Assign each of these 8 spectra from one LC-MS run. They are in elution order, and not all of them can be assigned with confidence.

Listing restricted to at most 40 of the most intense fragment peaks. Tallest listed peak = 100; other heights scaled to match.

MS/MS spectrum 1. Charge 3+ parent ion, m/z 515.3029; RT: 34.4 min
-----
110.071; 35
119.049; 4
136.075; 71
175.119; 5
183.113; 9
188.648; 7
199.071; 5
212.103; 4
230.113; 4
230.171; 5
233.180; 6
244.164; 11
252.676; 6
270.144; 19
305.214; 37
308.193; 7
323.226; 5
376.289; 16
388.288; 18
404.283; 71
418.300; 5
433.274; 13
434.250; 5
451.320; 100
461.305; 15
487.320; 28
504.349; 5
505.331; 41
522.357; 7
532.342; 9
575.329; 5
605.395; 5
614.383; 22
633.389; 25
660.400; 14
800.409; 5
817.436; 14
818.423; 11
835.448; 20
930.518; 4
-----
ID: (tmtpro)-VTQS(-h2o)DLYK(tmtpro) 45% / (tmtpro)-VTQSD(-h2o)LYK(tmtpro) 30% / (tmtpro)-VT(-h2o)QSDLYK(tmtpro) 5% / something else 20%
Fragment ions, taking the likeliest candidate: 451.320 y(1)+ | 614.383 y(2)+ | 404.283 b(1)+ | 505.331 b(2)+ | 633.389 b(3)+ | 817.436 b(5)+ | 930.518 b(6)+ | 487.320 b(2)-H2O+ | 800.409 b(5)-NH3+ | 376.289 a(1)+ | 605.395 a(3)+ | 212.103 int. TQ-H2O | 230.113 int. TQ | 136.075 Imm-Y | 305.214 whole tag

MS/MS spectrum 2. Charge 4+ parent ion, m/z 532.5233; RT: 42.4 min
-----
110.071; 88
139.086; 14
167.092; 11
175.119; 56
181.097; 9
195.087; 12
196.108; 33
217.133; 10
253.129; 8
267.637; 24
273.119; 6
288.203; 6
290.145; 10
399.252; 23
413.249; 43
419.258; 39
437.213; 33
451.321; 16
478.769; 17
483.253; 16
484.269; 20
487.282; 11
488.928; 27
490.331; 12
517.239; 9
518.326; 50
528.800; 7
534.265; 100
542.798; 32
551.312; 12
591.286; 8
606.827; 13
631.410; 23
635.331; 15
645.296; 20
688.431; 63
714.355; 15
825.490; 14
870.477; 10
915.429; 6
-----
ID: (tmtpro)-NVLGHMQQGGSPT(-h2o)PFDR 80% / (tmtpro)-NVLGHMQQGGS(-h2o)PTPFDR 5%
Fragment ions, taking the likeliest candidate: 175.119 y(1)+ | 290.145 y(2)+ | 437.213 y(3)+ | 534.265 y(4)+ | 267.637 y(4)++ | 714.355 y(6)+ | 915.429 y(9)+ | 419.258 b(1)+ | 518.326 b(2)+ | 631.410 b(3)+ | 688.431 b(4)+ | 825.490 b(5)+ | 413.249 b(5)++ | 478.769 b(6)++ | 542.798 b(7)++ | 606.827 b(8)++ | 635.331 b(9)++ | 273.119 y(2)-NH3+ | 517.239 y(4)-NH3+ | 490.331 a(2)+ | 167.092 int. GH-CO | 181.097 int. PT(-h2o) | 195.087 int. GH | 110.071 Imm-H

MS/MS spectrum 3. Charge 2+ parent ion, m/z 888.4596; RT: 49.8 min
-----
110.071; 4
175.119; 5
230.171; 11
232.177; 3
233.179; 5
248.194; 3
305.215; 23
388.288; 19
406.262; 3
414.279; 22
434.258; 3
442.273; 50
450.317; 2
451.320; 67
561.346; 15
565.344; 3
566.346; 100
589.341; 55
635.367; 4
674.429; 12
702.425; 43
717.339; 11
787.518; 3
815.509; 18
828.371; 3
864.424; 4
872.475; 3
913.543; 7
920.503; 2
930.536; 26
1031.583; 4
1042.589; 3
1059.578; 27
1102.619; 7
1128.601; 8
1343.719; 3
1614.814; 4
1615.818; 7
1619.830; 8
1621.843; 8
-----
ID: (tmtpro)-HFILDEC(triox)DK(tmtpro) 90%
Fragment ions: 451.320 y(1)+ | 566.346 y(2)+ | 717.339 y(3)+ | 442.273 b(1)+ | 589.341 b(2)+ | 702.425 b(3)+ | 815.509 b(4)+ | 930.536 b(5)+ | 1059.578 b(6)+ | 828.371 y(4)-H2O+ | 414.279 a(1)+ | 561.346 a(2)+ | 674.429 a(3)+ | 787.518 a(4)+ | 1031.583 a(6)+ | 110.071 Imm-H | 305.215 whole tag

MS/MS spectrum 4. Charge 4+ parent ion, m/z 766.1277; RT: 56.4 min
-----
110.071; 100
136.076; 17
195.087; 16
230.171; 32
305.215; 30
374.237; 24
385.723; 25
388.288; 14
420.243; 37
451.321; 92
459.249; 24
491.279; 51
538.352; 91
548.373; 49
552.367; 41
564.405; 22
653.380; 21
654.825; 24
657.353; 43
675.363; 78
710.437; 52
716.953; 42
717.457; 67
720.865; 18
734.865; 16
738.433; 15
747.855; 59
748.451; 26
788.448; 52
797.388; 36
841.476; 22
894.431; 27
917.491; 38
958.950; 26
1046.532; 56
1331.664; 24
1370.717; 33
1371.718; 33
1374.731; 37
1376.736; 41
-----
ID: (tmtpro)-DAPSLEEVEGHVADGSATEMGTTK(tmtpro) with a sodium ion in place of a proton (+21.982 Da); the site is not settled 90%
Fragment ions: 451.321 y(1)+ | 552.367 y(2)+ | 710.437 y(4)+ | 841.476 y(5)+ | 747.855 y(12)++ | 797.388 y(13)++ | 894.431 y(15)++ | 958.950 y(16)++ | 420.243 b(1)+ | 491.279 b(2)+ | 675.363 b(4)+ | 788.448 b(5)+ | 917.491 b(6)+ | 1046.532 b(7)+ | 1331.664 b(10)+ | 734.865 b(11)++ | 657.353 b(4)-H2O+ | 195.087 int. GH | 110.071 Imm-H | 305.215 whole tag

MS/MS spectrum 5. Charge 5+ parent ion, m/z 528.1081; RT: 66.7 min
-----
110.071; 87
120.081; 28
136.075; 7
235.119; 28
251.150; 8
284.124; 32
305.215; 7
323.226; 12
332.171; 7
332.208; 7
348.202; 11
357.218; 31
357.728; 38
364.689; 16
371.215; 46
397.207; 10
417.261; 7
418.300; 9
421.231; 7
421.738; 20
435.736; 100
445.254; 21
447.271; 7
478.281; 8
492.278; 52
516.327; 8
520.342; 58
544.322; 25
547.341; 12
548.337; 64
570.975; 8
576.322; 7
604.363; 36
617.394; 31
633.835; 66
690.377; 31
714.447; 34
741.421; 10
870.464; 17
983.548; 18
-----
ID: (tmtpro)-LEGHELPADLPPHLVPPS(-h2o)K(tmtpro) 90%
Fragment ions: 520.342 y(2)+ | 617.394 y(3)+ | 714.447 y(4)+ | 357.728 y(4)++ | 418.300 b(1)+ | 547.341 b(2)+ | 604.363 b(3)+ | 741.421 b(4)+ | 371.215 b(4)++ | 870.464 b(5)+ | 435.736 b(5)++ | 983.548 b(6)+ | 492.278 b(6)++ | 576.322 b(8)++ | 633.835 b(9)++ | 690.377 b(10)++ | 570.975 b(13)+++ | 235.119 int. PH | 251.150 int. HL | 284.124 int. PAD | 332.171 int. PPH | 348.202 int. PHL | 397.207 int. LPAD | 445.254 int. LPPH | 447.271 int. PHLV | 544.322 int. PPHLV | 110.071 Imm-H | 305.215 whole tag

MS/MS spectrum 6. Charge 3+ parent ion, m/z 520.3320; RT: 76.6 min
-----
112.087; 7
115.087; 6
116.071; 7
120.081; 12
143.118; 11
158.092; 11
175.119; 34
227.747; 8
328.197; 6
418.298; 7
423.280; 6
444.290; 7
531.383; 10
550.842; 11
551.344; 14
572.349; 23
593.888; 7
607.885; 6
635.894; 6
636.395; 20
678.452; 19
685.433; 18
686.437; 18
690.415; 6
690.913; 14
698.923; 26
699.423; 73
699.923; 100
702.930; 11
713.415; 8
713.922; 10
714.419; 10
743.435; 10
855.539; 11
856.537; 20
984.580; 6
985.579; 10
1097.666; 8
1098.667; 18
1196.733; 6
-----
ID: (tmtpro)-RLEGILGGLGLR via the M+1 peak 99%
Fragment ions: 175.119 y(1)+ | 572.349 y(6)+ | 685.433 y(7)+ | 855.539 y(9)+ | 984.580 y(10)+ | 1097.666 y(11)+ | 550.842 b(8)++ | 635.894 b(10)++ | 158.092 y(1)-NH3+ | 328.197 y(3)-NH3+ | 743.435 b(4)-NH3+ | 1196.733 b(9)-NH3+ | 112.087 Imm-R-NH3 | 551.344 b(8)++ isotope | 636.395 b(10)++ isotope | 686.437 y(7)+ isotope | 856.537 y(9)+ isotope | 985.579 y(10)+ isotope | 1098.667 y(11)+ isotope

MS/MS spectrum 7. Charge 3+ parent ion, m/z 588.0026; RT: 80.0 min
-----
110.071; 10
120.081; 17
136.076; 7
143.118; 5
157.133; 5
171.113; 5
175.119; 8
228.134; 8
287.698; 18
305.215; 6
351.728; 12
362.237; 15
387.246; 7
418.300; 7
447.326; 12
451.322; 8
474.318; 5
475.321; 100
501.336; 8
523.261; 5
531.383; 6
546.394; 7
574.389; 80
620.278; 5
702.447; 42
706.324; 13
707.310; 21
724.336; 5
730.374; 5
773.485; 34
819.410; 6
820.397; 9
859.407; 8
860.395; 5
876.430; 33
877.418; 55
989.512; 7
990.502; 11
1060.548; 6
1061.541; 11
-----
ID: (tmtpro)-GLVQALGLS(-h2o)NFNSR 60% / something else 40%
Fragment ions: 175.119 y(1)+ | 523.261 y(4)+ | 706.324 y(6)+ | 819.410 y(7)+ | 876.430 y(8)+ | 989.512 y(9)+ | 1060.548 y(10)+ | 362.237 b(1)+ | 475.321 b(2)+ | 574.389 b(3)+ | 702.447 b(4)+ | 773.485 b(5)+ | 620.278 y(5)-NH3+ | 859.407 y(8)-NH3+ | 447.326 a(2)+ | 546.394 a(3)+ | 143.118 int. LG-CO | 171.113 int. LG | 228.134 int. VQ | 120.081 Imm-F | 305.215 whole tag

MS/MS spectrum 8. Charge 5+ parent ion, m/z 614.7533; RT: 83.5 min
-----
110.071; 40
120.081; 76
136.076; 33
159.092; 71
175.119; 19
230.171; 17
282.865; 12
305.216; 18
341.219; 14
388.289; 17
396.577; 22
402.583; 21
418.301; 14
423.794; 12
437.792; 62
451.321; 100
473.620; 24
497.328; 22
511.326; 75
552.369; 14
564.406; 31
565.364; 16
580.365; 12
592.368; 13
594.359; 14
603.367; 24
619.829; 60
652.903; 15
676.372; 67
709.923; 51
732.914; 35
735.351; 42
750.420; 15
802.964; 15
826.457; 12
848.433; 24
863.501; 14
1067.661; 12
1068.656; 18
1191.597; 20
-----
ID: (tmtpro)-K(tmtpro)HFPSVNWLISYSK(tmtpro)YMR via the M+1 peak 99%
Fragment ions: 175.119 y(1)+ | 619.829 y(7)++ | 676.372 y(8)++ | 732.914 y(9)++ | 437.792 b(2)++ | 511.326 b(3)++ | 341.219 b(3)+++ | 603.367 b(5)++ | 402.583 b(5)+++ | 652.903 b(6)++ | 709.923 b(7)++ | 473.620 b(7)+++ | 802.964 b(8)++ | 594.359 b(5)-H2O++ | 110.071 Imm-H | 120.081 Imm-F | 136.076 Imm-Y | 159.092 Imm-W | 305.216 whole tag

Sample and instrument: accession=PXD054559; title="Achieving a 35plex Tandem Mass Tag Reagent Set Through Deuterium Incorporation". Sample source (organism): Homo sapiens. Experimental condition: material: cells. Proteolysis: trypsin. Precursors were fragmented using HCD.